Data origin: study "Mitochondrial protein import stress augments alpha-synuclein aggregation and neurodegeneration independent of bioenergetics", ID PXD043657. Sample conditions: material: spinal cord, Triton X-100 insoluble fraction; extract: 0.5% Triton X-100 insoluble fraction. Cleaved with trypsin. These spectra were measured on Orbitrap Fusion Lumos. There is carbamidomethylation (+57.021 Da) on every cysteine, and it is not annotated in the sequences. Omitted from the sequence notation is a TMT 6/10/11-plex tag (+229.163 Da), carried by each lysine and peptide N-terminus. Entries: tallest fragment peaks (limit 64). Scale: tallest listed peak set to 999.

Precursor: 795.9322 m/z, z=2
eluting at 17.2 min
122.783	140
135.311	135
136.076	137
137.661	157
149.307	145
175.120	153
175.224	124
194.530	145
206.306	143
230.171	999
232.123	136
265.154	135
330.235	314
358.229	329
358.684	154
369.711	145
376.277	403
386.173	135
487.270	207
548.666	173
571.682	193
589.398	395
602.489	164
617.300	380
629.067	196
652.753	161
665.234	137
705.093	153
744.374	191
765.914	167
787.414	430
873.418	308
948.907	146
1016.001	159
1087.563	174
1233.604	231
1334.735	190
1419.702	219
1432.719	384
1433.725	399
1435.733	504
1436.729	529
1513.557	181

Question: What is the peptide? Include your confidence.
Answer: QEQEEEGRK
Posterior probability: 0.99

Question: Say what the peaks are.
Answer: 230.171 is cleaved tag | 330.235 is a1 | 358.229 is b1 | 376.277 is y1 | 487.270 is b2 | 589.398 is y3 | 744.374 is b4 | 787.414 is p-NH3 2+ | 873.418 is b5 | 1087.563 is y7-NH3

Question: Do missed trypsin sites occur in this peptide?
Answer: n = 1; after R8.